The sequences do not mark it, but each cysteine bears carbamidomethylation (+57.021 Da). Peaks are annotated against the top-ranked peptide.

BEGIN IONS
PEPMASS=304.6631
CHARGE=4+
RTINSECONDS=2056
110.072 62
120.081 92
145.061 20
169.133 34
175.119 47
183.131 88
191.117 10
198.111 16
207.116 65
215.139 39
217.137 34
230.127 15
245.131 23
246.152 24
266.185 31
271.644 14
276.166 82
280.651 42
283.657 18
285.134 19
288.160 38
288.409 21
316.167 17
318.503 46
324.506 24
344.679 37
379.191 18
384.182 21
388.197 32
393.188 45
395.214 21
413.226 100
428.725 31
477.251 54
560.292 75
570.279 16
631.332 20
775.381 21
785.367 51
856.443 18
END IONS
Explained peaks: 175.119 [y1] | 276.166 [y2] | 413.226 [y3] | 207.116 [y3 2+] | 560.292 [y4] | 280.651 [y4 2+] | 631.332 [y5] | 316.167 [y5 2+] | 344.679 [y6 2+] | 775.381 [y7] | 388.197 [y7 2+] | 324.506 [y9 3+] | 245.131 [b2] | 395.214 [y3-H2O] | 198.111 [y3-H2O 2+] | 271.644 [y4-H2O 2+] | 379.191 [y7-H2O 2+] | 856.443 [y8-H2O] | 428.725 [y8-H2O 2+] | 477.251 [y9-H2O 2+] | 217.137 [a2] | 145.061 [SG internal] | 285.134 [FH internal] | 110.072 [imm H] | 120.081 [imm F]
What it could be: {"MLPVSGAFHTR": "99%"}
Chemical formula: C54H86N16O14S; Backbone bonds with an ion: 8 of 10; Source protein: Malonyl-CoA-acyl carrier protein transacylase, mitochondrial (MCAT, Q8IVS2); Protein positions: 262-272; Protein's organism: Homo sapiens; Order taken from the database: M1-L2, P3-V4

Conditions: Species: Homo sapiens. The digestion used trypsin. Acquired with HCD fragmentation.